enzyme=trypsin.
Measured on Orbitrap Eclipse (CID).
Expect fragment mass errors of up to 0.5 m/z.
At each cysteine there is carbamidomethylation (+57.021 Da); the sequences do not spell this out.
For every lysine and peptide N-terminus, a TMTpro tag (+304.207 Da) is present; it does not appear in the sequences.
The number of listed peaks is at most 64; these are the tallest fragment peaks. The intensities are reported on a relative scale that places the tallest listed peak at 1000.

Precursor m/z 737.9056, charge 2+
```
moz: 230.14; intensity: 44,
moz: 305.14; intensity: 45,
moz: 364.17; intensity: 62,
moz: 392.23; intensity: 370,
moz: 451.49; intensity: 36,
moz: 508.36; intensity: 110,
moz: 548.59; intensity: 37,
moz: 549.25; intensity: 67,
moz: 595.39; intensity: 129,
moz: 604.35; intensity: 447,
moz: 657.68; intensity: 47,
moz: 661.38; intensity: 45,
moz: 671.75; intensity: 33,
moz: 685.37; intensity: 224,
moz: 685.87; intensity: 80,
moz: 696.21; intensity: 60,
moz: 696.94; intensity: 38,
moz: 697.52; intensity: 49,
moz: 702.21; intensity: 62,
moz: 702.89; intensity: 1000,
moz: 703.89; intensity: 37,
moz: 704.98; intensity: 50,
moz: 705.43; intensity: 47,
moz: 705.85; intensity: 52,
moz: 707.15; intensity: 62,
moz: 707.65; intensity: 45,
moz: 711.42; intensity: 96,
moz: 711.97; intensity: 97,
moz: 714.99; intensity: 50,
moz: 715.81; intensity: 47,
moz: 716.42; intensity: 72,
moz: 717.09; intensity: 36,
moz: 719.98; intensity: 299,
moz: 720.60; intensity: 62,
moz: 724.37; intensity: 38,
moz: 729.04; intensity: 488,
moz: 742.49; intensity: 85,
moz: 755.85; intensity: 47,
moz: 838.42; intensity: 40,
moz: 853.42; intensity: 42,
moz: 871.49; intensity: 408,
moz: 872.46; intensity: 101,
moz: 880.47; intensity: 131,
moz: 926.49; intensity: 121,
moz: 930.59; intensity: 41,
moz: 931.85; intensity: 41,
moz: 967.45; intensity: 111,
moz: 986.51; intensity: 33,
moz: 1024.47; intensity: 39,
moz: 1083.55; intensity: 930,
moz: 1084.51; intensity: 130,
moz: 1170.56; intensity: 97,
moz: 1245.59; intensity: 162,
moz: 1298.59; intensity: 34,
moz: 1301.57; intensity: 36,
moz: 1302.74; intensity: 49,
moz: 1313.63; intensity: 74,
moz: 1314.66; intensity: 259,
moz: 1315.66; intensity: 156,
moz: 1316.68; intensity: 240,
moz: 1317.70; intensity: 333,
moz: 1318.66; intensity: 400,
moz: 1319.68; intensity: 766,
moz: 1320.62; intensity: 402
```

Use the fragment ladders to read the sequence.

From precursor m/z 737.9056 and charge 2+, the neutral mass comes to 1473.797 Da.

y-ion ladder, read starting at the C-terminus, from H2O plus a proton (19.018):
y2 508.36: +489.34 = a gap, perhaps G + K(+304.21)
y3 595.39: +87.03 = S
y4 742.49: +147.10 = F
y5 871.49: +129.00 = E
y6 986.51: +115.02 = D
y7 1083.55: +97.04 = P
From the final y ion to the whole peptide (MH+): 391.25 = S with the terminal +304.21

b series (read from the N-terminus; start 1.007, a proton):
b1 392.23: +391.22 = S with the terminal +304.21
b3 604.35: +212.12 = a gap, perhaps D + P, or L/I + V
b5 880.47: +276.12 = a gap, perhaps E + F, or E + M(+15.99), or L/I + Y
b6 967.45: +86.98 = S
b7 1024.47: +57.02 = G
Gap from the last b ion to MH+ - H2O: 432.32 = K(+304.21)

The spectrum matches SPDEFSGK, whose calculated mass is 1473.796 Da.

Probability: 0.99
Ions assigned: 364.17 a1, 392.23 b1, 508.36 y2, 595.39 y3, 604.35 b3, 705.43 a4, 724.37 y4-H2O, 729.04 parent-H2O^2+, 742.49 y4, 853.42 y5-H2O, 871.49 y5, 872.46 y5 iso1, 880.47 b5, 967.45 b6, 986.51 y6, 1024.47 b7, 1083.55 y7, 1084.51 y7 iso1